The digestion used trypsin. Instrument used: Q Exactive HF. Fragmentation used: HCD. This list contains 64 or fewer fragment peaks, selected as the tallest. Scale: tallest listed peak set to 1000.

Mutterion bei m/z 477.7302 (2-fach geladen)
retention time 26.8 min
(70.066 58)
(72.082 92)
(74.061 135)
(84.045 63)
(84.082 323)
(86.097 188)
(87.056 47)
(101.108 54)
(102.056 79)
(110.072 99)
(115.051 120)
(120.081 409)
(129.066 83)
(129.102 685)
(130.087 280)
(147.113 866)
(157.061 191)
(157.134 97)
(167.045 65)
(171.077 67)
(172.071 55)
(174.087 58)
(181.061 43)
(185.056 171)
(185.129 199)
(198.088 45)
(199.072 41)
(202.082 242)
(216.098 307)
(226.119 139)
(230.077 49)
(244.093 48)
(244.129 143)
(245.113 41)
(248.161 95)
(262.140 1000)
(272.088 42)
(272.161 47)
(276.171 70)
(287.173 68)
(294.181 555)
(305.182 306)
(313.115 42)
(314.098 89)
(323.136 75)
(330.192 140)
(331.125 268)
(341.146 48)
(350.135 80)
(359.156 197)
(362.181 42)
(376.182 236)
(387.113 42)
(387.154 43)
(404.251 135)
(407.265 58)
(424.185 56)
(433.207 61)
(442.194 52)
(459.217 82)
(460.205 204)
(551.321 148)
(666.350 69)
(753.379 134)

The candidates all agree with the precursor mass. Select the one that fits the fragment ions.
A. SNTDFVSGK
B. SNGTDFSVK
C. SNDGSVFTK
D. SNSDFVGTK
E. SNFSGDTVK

The answer is D. The number of matched b and y ions is 3 for A, 3 for B, 4 for C, 8 for D and 3 for E.

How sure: 99%
Fragment annotation: 72.082 = imm V | 74.061 = imm T | 84.082 = imm K-NH3 | 87.056 = imm N | 101.108 = imm K | 120.081 = imm F | 129.102 = y1-H2O | 130.087 = y1-NH3 | 147.113 = y1 | 174.087 = a2 | 185.056 = b2-NH3 | 202.082 = b2 | 248.161 = y2 | 272.088 = b3-NH3 | 287.173 = y3-H2O | 305.182 = y3 | 350.135 = int(SDF) | 387.113 = b4-NH3 | 404.251 = y4 | 551.321 = y5 | 666.350 = y6 | 753.379 = y7